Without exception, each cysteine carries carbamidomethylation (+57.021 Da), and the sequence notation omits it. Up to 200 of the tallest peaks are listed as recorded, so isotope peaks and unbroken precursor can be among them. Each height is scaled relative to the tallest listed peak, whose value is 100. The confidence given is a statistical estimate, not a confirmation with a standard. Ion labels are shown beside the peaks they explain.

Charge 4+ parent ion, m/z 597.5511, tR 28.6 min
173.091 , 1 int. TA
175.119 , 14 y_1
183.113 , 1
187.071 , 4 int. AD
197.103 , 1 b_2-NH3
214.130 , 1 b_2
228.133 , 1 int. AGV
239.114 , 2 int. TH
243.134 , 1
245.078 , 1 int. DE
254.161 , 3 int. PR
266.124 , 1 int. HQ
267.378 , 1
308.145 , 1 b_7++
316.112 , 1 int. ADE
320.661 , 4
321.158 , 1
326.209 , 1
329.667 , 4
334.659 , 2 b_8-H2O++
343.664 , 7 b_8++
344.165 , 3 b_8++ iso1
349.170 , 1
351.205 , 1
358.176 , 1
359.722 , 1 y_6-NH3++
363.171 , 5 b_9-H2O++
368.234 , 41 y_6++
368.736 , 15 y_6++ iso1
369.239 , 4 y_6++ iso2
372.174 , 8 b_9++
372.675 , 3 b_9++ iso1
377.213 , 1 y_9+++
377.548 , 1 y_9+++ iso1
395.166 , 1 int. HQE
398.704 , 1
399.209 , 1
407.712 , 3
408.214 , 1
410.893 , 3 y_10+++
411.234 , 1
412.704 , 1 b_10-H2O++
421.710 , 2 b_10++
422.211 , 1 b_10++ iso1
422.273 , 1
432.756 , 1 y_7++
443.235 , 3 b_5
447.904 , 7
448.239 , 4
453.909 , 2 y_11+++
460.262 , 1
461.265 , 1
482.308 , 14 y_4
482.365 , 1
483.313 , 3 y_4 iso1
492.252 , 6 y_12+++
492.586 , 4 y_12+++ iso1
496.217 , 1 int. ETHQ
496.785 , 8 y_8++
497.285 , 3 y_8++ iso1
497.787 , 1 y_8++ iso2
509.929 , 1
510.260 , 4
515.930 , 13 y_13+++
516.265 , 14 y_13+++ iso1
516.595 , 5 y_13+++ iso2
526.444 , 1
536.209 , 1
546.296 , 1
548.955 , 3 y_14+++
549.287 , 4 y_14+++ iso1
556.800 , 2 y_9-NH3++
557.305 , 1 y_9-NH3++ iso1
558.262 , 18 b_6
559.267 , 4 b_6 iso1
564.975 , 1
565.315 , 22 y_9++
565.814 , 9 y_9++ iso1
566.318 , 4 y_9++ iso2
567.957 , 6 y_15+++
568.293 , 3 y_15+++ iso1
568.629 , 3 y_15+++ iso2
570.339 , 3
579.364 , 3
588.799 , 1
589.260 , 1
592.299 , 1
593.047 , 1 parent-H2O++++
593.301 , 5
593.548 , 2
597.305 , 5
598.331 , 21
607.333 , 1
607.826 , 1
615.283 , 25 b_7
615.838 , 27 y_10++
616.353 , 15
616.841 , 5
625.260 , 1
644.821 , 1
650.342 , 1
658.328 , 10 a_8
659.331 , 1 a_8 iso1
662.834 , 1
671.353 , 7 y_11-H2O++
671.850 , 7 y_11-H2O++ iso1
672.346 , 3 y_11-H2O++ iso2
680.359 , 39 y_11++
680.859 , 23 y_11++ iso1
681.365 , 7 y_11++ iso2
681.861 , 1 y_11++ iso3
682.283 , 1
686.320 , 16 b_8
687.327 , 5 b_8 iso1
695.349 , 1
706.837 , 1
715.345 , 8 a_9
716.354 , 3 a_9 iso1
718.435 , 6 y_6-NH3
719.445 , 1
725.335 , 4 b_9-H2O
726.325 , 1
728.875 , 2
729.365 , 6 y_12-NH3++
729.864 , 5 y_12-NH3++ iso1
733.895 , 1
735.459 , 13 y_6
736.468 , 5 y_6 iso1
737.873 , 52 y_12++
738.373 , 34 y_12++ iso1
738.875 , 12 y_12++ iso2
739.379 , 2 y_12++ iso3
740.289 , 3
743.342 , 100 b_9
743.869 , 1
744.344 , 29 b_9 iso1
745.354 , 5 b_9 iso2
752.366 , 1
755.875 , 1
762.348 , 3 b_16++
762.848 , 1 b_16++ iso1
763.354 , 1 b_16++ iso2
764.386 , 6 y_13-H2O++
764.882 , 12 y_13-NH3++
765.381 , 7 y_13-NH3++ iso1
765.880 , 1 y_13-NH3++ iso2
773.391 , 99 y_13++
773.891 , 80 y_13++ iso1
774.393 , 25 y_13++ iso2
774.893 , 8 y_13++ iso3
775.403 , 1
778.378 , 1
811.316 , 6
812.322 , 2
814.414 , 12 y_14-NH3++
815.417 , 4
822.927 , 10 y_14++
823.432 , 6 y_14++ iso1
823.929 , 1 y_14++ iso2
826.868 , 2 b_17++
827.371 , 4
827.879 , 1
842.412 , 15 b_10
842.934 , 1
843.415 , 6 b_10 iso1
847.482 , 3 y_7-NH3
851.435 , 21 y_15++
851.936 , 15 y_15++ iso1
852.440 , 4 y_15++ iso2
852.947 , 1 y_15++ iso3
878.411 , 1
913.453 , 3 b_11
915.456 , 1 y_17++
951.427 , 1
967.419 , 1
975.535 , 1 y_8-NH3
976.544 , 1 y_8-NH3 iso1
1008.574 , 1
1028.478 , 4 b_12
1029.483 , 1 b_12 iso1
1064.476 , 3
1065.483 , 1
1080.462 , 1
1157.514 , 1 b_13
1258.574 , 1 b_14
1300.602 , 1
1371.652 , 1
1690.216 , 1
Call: GRGTADGAGVADETHQEPRPPLR
Match confidence: very strong
Explained intensity: 87% | Observed mass: 2386.175 Da | Residues whose order the peaks leave open: G1-R2, G3-A5, P18-R19, P20-L22

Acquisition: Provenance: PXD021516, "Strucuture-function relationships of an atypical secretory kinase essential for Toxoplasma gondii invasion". Source organism: Toxoplasma gondii GT1. The peptides result from digestion with trypsin. Note that the instrument was Q Exactive Plus.